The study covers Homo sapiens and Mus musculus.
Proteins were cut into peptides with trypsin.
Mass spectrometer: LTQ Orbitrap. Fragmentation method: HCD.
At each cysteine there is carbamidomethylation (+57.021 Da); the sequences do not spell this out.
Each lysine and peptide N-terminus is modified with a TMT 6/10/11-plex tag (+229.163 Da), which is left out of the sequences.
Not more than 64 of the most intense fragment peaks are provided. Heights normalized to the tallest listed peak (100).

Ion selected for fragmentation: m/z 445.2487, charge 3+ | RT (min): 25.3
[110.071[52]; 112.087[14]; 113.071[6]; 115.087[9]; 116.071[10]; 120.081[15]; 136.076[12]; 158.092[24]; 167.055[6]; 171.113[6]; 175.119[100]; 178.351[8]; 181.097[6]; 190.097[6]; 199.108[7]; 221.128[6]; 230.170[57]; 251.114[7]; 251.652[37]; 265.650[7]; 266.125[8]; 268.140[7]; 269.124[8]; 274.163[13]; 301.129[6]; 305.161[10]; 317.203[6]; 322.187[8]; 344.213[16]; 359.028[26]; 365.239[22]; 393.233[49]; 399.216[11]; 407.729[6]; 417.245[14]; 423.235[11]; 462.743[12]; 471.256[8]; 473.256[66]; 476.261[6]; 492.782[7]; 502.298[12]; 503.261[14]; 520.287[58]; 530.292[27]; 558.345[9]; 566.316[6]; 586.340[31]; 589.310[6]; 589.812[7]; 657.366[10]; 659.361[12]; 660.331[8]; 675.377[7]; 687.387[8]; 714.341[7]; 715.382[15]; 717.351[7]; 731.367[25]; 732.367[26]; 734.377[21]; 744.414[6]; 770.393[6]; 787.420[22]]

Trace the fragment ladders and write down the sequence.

With m/z 445.2487 and charge 3+, the precursor has a neutral mass of 1332.724 Da.

Series: y; read from: C-terminus; start: water plus a proton (19.018):
y1 175.119: +156.101 = R
y2 322.187: +147.068 = F
y3 423.235: +101.048 = T
y4 520.287: +97.052 = P
Spacing between the final y ion and MH+: 813.44 = a gap of unknown composition

b series, N-terminal end first, starting from the mass of a proton (1.007):
b1 393.233: +392.226 = Y with the terminal +229.16
b2 530.292: +137.059 = H

From b 530.292, y 520.287 and the neutral mass: 284.16 = a mass that would fit Q + R

That gives YH<284.16>PTFR; these steps do not settle the rest.

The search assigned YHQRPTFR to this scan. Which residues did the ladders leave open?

284.16: QR, 284.160 by calculation
Peptide mass: 1332.725 Da (calculated).

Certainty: 0.99
Peak labels: 175.12 is y1 | 322.19 is y2 | 423.24 is y3 | 520.29 is y4 | 471.26 is y7++ | 393.23 is b1 | 530.29 is b2 | 265.65 is b2++ | 407.73 is b4++ | 158.09 is y1-NH3 | 305.16 is y2-NH3 | 503.26 is y4-NH3 | 659.36 is y5-NH3 | 787.42 is y6-NH3 | 462.74 is y7-NH3++ | 399.22 is b4-NH3++ | 365.24 is a1 | 502.30 is a2 | 171.11 is internal PT-CO | 181.10 is internal PT-H2O | 199.11 is internal PT | 266.13 is internal HQ | 110.07 is immonium H | 112.09 is immonium R-NH3 | 120.08 is immonium F | 136.08 is immonium Y | 230.17 is whole tag